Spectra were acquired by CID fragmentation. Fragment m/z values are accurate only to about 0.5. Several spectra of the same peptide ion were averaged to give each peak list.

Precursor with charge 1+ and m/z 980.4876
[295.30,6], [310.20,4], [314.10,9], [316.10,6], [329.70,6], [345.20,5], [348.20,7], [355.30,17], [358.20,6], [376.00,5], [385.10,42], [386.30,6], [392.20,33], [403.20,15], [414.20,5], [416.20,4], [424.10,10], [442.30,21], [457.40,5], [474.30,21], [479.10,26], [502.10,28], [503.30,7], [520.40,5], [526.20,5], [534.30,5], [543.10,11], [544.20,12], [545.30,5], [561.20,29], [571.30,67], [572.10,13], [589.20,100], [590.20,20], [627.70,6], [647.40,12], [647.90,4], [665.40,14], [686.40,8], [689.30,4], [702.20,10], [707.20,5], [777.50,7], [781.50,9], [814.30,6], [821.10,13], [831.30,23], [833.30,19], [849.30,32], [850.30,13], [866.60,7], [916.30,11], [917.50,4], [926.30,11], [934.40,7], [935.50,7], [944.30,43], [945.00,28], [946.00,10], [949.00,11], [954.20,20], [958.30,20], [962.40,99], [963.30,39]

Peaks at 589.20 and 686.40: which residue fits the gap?
Gap: 97.20 | Match: proline (P) | Residue mass: 97.05

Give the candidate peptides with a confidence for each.
FPAWSPYL (secure, 99%)

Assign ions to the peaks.
y3 = 392.20, y4 = 479.10, b4 = 502.10, b4 isotope = 503.30, a5 = 561.20, b5-H2O = 571.30, b5 = 589.20, b5 isotope = 590.20, y5 = 665.40, b6 = 686.40, b7-H2O = 831.30, y7 = 833.30, b7 = 849.30, b7 isotope = 850.30, parent-H2O = 962.40

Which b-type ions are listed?
b4, b5, b6 and b7.